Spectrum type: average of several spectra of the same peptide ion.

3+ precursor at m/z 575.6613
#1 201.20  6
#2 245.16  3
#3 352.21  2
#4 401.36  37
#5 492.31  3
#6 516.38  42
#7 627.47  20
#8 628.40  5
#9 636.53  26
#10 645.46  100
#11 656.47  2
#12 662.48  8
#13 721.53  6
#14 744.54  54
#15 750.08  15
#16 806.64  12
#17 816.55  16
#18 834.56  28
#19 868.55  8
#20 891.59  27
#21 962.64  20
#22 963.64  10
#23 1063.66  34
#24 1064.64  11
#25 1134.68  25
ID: LLVQHATAFVEDLIR (99%)
Share of listed intensity explained: 92%
Bonds covered: 11 of 14
Fragment assignments:
201.20: y3++
401.36: y3
516.38: y4
627.47: y5-H2O or y11-H2O++
636.53: y11++
645.46: y5
662.48: b6
744.54: y6
750.08: y13++
806.64: y14++
816.55: b8-H2O
834.56: b8
891.59: y7
962.64: y8
1063.66: y9
1064.64: y9 iso1
1134.68: y10

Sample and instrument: Species of origin: Zea mays. Precursors were fragmented using HCD. Fragment masses are of low resolution, good to about 0.5 m/z.